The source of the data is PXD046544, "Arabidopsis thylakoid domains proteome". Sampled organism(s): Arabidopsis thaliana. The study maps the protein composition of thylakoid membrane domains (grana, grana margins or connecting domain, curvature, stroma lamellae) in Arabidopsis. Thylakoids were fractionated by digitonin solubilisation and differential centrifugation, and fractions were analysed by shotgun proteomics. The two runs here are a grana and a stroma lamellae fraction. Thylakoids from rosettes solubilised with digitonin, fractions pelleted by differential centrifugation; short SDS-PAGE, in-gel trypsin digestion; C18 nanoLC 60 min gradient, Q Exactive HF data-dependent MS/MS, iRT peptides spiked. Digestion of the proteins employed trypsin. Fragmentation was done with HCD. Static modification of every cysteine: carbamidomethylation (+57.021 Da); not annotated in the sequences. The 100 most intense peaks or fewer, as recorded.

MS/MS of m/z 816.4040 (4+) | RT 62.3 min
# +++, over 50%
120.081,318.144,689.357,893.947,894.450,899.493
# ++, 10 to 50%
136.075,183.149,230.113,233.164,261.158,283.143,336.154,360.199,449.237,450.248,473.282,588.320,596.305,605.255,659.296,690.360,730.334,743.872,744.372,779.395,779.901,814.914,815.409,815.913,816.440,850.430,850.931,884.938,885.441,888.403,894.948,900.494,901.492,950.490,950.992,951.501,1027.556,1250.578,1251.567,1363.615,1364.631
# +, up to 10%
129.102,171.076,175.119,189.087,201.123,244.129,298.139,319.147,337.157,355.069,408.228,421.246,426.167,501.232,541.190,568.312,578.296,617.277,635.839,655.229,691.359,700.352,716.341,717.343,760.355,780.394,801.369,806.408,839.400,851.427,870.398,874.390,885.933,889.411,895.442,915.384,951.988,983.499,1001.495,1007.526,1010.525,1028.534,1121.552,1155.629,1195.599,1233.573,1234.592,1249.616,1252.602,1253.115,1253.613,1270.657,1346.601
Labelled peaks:
| m/z | ion |
|---|---|
| 175.119 | y1 |
| 360.199 | y3 |
| 473.282 | y4 |
| 588.320 | y5 |
| 689.357 | y6 |
| 899.493 | y8 |
| 450.248 | y8^2+ |
| 1027.556 | y9 |
| 1155.629 | y10 |
| 1270.657 | y11 |
| 635.839 | y11^2+ |
| 700.352 | y12^2+ |
| 743.872 | y13^2+ |
| 779.395 | y14^2+ |
| 850.430 | y16^2+ |
| 893.947 | y17^2+ |
| 950.490 | y18^2+ |
| 1121.552 | y21^2+ |
| 1252.602 | y23^2+ |
| 189.087 | b2 |
| 336.154 | b3 |
| 449.237 | b4 |
| 596.305 | b5 |
| 874.390 | b7 |
| 1363.615 | b11 |
| 1010.525 | y9-17 |
| 806.408 | y15-17^2+ |
| 884.938 | y17-18^2+ |
| 885.441 | y17-17^2+ |
| 171.076 | b2-18 |
| 318.144 | b3-18 |
| 578.296 | b5-18 |
| 1346.601 | b11-17 |
| 421.246 | a4 |
| 568.312 | a5 |
| 201.123 | internal IS |
| 230.113 | internal SAA |
| 233.164 | internal FL-28 |
| 244.129 | internal DK |
| 261.158 | internal FL |
| 408.228 | internal FLF |
| 426.167 | internal FYD |
| 501.232 | internal EDKQ |
| 541.190 | internal YDFD |
| 120.081 | imm. F |
| 136.075 | imm. Y |
| 319.147 | b3-18 13C |
| 337.157 | b3 13C |
| 690.360 | y6 13C |
| 691.359 | y6 13C2 |
| 744.372 | y13^2+ 13C |
| 779.901 | y14^2+ 13C |
| 850.931 | y16^2+ 13C |
| 851.427 | y16^2+ 13C2 |
| 894.450 | y17^2+ 13C |
| 894.948 | y17^2+ 13C2 |
| 895.442 | y17^2+ 13C3 |
| 900.494 | y8 13C |
| 901.492 | y8 13C2 |
| 950.992 | y18^2+ 13C |
| 951.501 | y18^2+ 13C2 |
| 1253.115 | y23^2+ 13C |
| 1253.613 | y23^2+ 13C2 |
Call: STFLFYDFDNLISAAASEDKQPLTDLANR
Confidence in the match: 0.99
Modifications: none | Elemental formula: C146H220N36O49 | Intensity explained: 76% | Bonds covered: 22 of 28 | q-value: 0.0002